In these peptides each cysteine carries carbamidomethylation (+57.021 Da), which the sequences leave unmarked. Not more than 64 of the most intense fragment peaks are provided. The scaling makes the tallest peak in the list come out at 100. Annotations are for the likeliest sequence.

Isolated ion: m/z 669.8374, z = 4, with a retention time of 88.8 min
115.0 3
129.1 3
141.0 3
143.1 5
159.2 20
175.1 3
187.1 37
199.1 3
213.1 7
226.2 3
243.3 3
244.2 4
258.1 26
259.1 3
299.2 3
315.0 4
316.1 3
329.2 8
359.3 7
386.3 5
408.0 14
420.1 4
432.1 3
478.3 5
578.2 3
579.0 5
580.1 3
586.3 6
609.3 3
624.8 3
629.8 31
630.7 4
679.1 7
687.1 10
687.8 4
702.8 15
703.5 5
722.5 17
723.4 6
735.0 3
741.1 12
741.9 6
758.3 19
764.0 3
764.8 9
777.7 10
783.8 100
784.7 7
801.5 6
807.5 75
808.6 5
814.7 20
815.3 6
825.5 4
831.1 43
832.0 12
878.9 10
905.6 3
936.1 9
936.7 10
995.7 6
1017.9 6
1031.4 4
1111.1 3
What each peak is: y1 (175.1); y3 (359.3); y7(2+) (408.0); y12(2+) (629.8); y13(2+) (687.1); y14(2+) (722.5); y15(2+) (758.3); y16(2+) (814.7); y17(2+) (878.9); y18(2+) (936.1); y20(3+) (702.8); y21(3+) (741.1); y22(3+) (764.8); y23(3+) (783.8); y24(3+) (807.5); y25(3+) (831.1); b2 (187.1); b3 (258.1); b4 (329.2); b5 (386.3); a2 (159.2); y23-H2O(3+) or y23-NH3(3+) (777.7)
Sequence: DAAAGADAYDKLAADTGIGDALRDLAR
Est. probability: 0.99
Chemical formula: C112H182N34O42
Monoisotopic mass: 2675.3151 Da
Precursor mass error: +2.0 ppm
Backbone bonds with an ion: 16 of 26
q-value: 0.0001
Observed mass: 2675.320 Da
Residues the ladder does not order: D1-A2, A8-Y9, T16-D20, A21-D24, L25-A26

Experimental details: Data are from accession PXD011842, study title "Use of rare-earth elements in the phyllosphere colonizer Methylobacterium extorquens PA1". The material is from Methylorubrum extorquens PA1. Conditions of this sample: strain: PA1; material: bacterial cells. Proteins were cut into peptides with trypsin. Spectra from Orbitrap Fusion, fragmentation method HCD. Low-resolution MS/MS; allow 0.5 m/z on fragment masses.